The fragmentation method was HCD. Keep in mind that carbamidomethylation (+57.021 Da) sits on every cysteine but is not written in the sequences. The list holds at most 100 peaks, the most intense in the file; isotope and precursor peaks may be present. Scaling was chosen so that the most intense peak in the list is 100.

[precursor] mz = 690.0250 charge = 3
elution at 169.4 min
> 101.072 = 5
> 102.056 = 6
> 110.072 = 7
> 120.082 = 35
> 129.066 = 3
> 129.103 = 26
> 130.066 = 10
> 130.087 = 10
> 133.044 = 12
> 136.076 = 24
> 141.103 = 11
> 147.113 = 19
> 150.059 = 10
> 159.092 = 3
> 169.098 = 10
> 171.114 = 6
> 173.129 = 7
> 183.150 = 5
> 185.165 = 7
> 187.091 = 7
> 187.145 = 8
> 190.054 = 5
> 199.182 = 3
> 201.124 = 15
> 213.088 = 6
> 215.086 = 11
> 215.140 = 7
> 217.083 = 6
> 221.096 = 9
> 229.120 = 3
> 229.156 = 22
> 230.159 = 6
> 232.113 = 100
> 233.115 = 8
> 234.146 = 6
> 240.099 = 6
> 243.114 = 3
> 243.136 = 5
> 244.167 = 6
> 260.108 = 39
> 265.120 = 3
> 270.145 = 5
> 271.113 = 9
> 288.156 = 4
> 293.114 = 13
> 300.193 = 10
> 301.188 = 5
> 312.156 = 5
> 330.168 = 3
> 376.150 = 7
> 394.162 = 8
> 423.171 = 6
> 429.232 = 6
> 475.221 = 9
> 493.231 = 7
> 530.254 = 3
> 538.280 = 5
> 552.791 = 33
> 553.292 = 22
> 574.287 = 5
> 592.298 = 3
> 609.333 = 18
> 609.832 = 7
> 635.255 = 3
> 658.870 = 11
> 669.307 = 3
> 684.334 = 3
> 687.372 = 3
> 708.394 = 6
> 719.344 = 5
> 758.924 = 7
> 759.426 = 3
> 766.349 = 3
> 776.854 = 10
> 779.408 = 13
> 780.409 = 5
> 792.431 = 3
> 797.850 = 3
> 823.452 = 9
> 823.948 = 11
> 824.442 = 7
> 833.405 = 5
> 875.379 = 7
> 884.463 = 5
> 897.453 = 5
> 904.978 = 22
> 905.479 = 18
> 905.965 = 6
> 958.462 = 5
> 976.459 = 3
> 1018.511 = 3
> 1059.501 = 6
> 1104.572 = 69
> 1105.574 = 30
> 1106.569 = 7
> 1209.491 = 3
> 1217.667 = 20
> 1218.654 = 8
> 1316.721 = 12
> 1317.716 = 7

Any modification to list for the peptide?
Modifications to report: none.

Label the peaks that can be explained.
102.06 (imm. E); 120.08 (imm. F); 129.10 (y1-H2O); 130.09 (y1-NH3); 133.04 (a1); 136.08 (imm. Y); 147.11 (y1); 173.13 (int(TV-CO)); 201.12 (int(TV)); 229.12 (int(LD)); 232.11 (a2); 233.12 (a2 13C); 260.11 (b2); 265.12 (int(YE-CO)); 293.11 (int(YE)); 300.19 (int(TVV)); 312.16 (int(ETV-H2O)); 330.17 (int(ETV)); 376.15 (int(YET-H2O)); 394.16 (int(YET)); 423.17 (b3); 493.23 (int(VYET)); 552.79 (y9++); 553.29 (y9++ 13C); 609.33 (y10++); 609.83 (y10++ 13C); 635.26 (b5-H2O); 658.87 (y11++); 708.39 (y12++); 758.92 (y13++); 759.43 (y13++ 13C); 779.41 (y6); 780.41 (y6 13C); 823.45 (y14++); 823.95 (y14++ 13C); 904.98 (y15++); 905.48 (y15++ 13C); 1104.57 (y9); 1105.57 (y9 13C); 1106.57 (y9 13C2); 1217.67 (y10); 1316.72 (y11); 1317.72 (y11 13C)

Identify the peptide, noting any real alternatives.
CVYETVVLPLDERAFEK
P(correct): 0.99

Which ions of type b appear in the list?
b2 and b3.